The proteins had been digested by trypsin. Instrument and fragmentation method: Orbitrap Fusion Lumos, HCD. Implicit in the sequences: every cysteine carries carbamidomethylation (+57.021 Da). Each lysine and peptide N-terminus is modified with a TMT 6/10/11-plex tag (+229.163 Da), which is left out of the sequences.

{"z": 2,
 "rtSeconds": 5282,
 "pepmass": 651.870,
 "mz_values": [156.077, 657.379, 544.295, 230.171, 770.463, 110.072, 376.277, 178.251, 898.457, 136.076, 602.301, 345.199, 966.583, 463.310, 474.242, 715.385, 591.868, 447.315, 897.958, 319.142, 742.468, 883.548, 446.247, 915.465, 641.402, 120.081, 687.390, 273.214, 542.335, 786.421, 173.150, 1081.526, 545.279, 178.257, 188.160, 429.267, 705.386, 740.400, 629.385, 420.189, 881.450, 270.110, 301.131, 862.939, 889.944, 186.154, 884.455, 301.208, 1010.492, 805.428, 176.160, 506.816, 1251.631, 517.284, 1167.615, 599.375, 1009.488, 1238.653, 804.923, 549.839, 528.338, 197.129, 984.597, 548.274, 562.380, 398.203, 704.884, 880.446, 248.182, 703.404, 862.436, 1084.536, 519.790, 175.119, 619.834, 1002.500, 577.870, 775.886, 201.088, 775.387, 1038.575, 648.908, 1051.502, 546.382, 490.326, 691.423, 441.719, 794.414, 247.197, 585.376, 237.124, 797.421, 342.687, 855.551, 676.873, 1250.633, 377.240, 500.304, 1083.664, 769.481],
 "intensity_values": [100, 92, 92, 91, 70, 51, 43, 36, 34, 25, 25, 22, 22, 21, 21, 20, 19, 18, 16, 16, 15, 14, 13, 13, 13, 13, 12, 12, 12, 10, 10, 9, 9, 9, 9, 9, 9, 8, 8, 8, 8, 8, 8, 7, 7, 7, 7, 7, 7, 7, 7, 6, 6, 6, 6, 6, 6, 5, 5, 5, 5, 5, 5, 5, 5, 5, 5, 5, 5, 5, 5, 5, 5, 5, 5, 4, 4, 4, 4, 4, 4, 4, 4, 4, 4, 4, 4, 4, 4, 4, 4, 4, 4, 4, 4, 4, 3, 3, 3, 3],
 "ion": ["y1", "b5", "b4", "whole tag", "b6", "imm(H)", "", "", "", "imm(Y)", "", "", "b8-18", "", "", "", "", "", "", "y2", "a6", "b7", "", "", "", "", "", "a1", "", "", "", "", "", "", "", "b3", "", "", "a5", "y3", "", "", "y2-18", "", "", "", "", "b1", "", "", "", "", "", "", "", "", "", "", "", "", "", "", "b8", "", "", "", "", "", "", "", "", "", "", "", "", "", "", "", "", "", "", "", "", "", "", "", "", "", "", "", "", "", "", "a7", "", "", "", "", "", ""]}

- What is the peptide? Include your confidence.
  AGADLIITYH
Certainty: confident
Next best: none close

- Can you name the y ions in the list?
  y1, y2 and y3.